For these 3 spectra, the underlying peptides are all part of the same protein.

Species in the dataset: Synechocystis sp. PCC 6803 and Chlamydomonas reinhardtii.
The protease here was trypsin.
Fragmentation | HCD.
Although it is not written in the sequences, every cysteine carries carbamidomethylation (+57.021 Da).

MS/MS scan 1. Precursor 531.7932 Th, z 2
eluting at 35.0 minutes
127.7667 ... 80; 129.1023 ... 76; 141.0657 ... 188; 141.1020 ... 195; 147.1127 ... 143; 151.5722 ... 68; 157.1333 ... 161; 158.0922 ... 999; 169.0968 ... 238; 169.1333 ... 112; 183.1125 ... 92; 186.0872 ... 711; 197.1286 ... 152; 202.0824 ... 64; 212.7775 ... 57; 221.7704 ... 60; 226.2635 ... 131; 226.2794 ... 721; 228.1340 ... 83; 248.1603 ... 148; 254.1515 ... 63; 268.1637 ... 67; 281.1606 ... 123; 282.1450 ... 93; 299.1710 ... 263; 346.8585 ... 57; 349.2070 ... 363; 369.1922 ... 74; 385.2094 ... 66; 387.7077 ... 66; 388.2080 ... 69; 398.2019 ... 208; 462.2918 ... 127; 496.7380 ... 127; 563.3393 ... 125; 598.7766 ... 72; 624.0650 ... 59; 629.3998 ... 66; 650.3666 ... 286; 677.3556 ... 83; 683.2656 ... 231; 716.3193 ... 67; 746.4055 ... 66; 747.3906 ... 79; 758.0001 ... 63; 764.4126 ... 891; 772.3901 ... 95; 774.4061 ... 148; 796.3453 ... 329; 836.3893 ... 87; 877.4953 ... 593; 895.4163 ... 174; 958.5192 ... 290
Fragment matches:
y1-H2O	129.1023
y1	147.1127
a2	158.0922
b2	186.0872
internal NS	202.0824
internal LN	228.1340
y2	248.1603
b3-H2O	281.1606
b3-NH3	282.1450
b3	299.1710
y3	349.2070
y4	462.2918
y5	563.3393
y6	650.3666
y7-H2O	746.4055
y7-NH3	747.3906
y7	764.4126
y8	877.4953
Best match: NALNSTITTK
Estimated probability: 99%
Other possibilities: none in contention

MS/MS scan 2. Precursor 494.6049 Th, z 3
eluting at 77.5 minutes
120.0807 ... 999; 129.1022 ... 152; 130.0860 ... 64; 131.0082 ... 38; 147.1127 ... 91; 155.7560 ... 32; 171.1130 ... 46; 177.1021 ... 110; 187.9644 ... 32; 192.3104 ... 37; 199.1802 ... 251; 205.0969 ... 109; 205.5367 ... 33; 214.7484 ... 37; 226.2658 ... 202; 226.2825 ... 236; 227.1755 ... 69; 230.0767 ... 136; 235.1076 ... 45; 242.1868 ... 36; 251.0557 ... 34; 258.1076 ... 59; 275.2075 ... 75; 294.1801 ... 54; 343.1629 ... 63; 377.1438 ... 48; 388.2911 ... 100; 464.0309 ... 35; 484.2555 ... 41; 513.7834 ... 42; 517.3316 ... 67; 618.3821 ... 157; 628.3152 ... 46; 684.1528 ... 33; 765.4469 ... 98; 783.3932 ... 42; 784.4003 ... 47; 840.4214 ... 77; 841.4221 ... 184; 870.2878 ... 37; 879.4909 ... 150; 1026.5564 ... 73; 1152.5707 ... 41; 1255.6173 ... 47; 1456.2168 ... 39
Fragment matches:
imm. F	120.0807
y1-H2O	129.1022
y1-NH3	130.0860
y1	147.1127
a2	199.1802
b2	227.1755
internal ND	230.0767
internal LK	242.1868
y2	275.2075
internal LND	343.1629
internal NDF	377.1438
y3	388.2911
y8 2+	513.7834
y4	517.3316
y5	618.3821
y10 2+	628.3152
y6	765.4469
y7	879.4909
y8	1026.5564
y10	1255.6173
Best match: LLNDFNFTELKK
Estimated probability: 99%
Other possibilities: none in contention

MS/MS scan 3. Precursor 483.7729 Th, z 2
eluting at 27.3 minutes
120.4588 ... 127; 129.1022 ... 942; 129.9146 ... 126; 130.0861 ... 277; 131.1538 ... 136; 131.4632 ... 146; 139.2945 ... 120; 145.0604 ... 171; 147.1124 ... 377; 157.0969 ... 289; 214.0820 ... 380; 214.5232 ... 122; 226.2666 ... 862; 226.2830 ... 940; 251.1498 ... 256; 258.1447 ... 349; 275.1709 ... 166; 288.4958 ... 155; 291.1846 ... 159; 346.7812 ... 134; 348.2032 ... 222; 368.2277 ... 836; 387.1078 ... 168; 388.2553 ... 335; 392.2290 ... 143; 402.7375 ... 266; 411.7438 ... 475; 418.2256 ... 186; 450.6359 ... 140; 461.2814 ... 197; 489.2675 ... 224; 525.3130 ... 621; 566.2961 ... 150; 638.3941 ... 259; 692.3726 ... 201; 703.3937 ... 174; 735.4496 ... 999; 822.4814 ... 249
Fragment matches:
y1-H2O	129.1022
y1-NH3	130.0861
b2	145.0604
y1	147.1124
b3-H2O	214.0820
internal LH	251.1498
y2-NH3	258.1447
y2	275.1709
internal PLH	348.2032
y6 2+	368.2277
y3	388.2553
y7-H2O 2+	402.7375
y7 2+	411.7438
y4	525.3130
y5	638.3941
b7	692.3726
y6	735.4496
y7	822.4814
Best match: GSSPLHLQK
Estimated probability: 99%
Other possibilities: none in contention

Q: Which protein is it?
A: DNA-directed RNA polymerase subunit (rpoC1, A0A218N8D6, Chlamydomonas reinhardtii).